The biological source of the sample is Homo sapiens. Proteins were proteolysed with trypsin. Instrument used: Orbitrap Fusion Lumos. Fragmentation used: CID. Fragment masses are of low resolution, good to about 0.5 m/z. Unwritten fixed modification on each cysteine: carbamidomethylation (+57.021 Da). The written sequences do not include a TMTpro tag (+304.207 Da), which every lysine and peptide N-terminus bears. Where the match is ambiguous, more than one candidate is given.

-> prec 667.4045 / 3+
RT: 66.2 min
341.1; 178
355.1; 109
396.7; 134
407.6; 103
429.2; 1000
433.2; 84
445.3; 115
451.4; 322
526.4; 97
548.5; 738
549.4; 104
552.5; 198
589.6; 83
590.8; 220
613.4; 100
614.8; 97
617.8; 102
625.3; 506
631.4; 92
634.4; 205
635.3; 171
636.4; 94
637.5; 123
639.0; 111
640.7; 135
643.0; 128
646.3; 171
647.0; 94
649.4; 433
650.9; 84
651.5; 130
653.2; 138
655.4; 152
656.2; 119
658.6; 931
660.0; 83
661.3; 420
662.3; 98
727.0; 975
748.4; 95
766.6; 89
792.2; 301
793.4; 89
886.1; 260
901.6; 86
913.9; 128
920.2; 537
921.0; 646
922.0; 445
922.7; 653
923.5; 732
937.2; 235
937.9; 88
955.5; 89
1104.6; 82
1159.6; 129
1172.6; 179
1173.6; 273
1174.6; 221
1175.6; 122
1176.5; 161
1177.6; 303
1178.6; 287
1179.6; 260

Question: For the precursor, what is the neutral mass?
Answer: The expression (m/z − 1.00728) × 3 evaluates to 1999.192 Da.

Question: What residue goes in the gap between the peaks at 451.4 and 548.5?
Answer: The gap is 97.1, which matches proline (P), residue mass 97.1.

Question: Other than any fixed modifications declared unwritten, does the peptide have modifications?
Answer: No, none to report.

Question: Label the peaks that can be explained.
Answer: 433.2: y1-H2O; 451.4: y1; 526.4: y4²⁺; 548.5: y2; 549.4: y2 M+1; 590.8: y5²⁺; 655.4: y6²⁺; 661.3: precursor-H2O³⁺; 727.0: b7²⁺; 748.4: y7²⁺; 766.6: b8-H2O²⁺

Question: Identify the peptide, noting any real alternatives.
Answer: SIWEEAKPK (very strong)

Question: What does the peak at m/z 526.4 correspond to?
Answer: m/z 526.4 represents y4²⁺, namely the last 4 residues (AKPK), charge 2+.

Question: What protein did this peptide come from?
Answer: Intraflagellar transport protein 172 homolog (IFT172, Q9UG01), residues 273 to 281.

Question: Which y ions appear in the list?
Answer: y1, y2, y4, y5, y6 and y7.